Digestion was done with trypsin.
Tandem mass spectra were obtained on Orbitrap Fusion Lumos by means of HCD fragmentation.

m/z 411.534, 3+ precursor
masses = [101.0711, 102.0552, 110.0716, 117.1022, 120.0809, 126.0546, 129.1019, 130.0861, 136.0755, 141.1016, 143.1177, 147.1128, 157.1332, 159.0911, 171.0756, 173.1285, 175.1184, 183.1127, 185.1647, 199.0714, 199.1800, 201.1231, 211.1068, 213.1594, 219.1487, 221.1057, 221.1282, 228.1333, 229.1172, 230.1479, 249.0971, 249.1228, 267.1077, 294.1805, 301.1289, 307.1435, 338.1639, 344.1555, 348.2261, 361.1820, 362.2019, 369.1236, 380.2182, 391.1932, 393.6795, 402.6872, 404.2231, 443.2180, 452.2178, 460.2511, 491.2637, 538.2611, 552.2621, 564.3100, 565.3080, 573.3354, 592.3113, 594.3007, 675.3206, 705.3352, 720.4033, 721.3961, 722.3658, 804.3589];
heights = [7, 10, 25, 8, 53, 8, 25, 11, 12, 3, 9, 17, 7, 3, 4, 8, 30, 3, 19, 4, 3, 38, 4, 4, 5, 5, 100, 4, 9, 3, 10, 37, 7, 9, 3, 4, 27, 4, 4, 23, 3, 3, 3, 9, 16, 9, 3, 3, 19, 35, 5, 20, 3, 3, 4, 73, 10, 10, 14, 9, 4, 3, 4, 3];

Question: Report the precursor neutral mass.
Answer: 1231.580 Da, from (m/z − 1.00728) × 3.

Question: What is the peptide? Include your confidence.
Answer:
  ESLVEHFSER (99%)

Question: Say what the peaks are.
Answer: a1 (102.0552); immonium H (110.0716); immonium F (120.0809); y1 (175.1184); b2-18 (199.0714); y5^2+ (338.1639); y3 (391.1932); y6-18^2+ (393.6795); y6^2+ (402.6872); y7-18^2+ (443.2180); y7^2+ (452.2178); y4 (538.2611); y5 (675.3206); y6 (804.3589)
Likely co-fragmented peptide: TFLVGER, 2+, precursor 411.23. Ions: b2 (249.1228); y3 (361.1820); y4 (460.2511); y5 (573.3354); y6 (720.4033)